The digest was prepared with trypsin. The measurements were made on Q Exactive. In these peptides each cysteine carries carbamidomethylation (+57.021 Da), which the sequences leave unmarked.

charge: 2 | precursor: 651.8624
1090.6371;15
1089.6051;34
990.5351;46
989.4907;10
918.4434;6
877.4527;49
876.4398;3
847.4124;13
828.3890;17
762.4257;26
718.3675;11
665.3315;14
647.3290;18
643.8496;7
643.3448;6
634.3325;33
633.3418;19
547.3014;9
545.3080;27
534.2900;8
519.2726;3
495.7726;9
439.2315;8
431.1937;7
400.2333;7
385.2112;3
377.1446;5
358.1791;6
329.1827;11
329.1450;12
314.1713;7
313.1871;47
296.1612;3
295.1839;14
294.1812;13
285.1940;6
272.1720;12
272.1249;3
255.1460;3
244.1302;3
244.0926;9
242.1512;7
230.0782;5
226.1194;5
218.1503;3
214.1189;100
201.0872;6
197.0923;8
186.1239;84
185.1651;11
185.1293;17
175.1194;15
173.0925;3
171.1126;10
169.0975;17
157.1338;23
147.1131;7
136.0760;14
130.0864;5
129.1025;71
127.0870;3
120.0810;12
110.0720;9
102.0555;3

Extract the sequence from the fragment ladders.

The precursor m/z of 651.8624 at charge 2+ translates to a neutral mass of 1301.710 Da.

y ladder as read from the C-terminus, with water plus a proton (19.018) as the base:
y1 175.1194: +156.1016 = R
y2 272.1720: +97.0526 = P
y? 400.2333: +128.0613 = a gap that may be Q, or A + G (this step gives no order)
y? 547.3014: +147.0681 = F
y? 634.3325: +87.0311 = S
y? 762.4257: +128.0932 = K
y? 877.4527: +115.0270 = D
y? 990.5351: +113.0824 = L/I
y? 1089.6051: +99.0700 = V
From the last y ion up to MH+: 213.11 = a gap that may be G + R, or N + V (this step gives no order)

Stepping through the b ions from the N-terminus, beginning from a proton (1.007):
b2 214.1189: +213.1116 = a gap that may be G + R, or N + V (this step gives no order)
b3 313.1871: +99.0682 = V

What the steps support is [213.1116]VLDKSF[128.0613]PR; they leave the rest open. Each L may be isoleucine.

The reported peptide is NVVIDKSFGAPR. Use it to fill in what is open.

Gap 213.1116 -> NV (213.111)
Gap 128.0613 -> GA (128.059)
The whole peptide comes to 1301.709 Da, against 1301.710 measured.

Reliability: 0.99
Annotation: 120.0810 -> imm F; 169.0975 -> AP internal; 175.1194 -> y1+; 186.1239 -> a2+; 197.0923 -> b2-NH3+; 214.1189 -> b2+; 226.1194 -> GAP internal; 244.1302 -> DK internal; 255.1460 -> y2-NH3+; 272.1720 -> y2+; 285.1940 -> a3+; 296.1612 -> b3-NH3+; 313.1871 -> b3+; 400.2333 -> y4+; 439.2315 -> y8++; 495.7726 -> y9++; 545.3080 -> y10++; 547.3014 -> y5+; 634.3325 -> y6+; 643.3448 -> prec-NH3++; 643.8496 -> prec-NH3++ M+1; 762.4257 -> y7+; 877.4527 -> y8+; 990.5351 -> y9+; 1089.6051 -> y10+
Looks chimeric with: AIEAAEAGAACLR (2+), giving 185.1293 -> b2+; 314.1713 -> b3+; 385.2112 -> b4+; 519.2726 -> y4+; 647.3290 -> y6+; 718.3675 -> y7+; 847.4124 -> y8+; 918.4434 -> y9+; 989.4907 -> y10+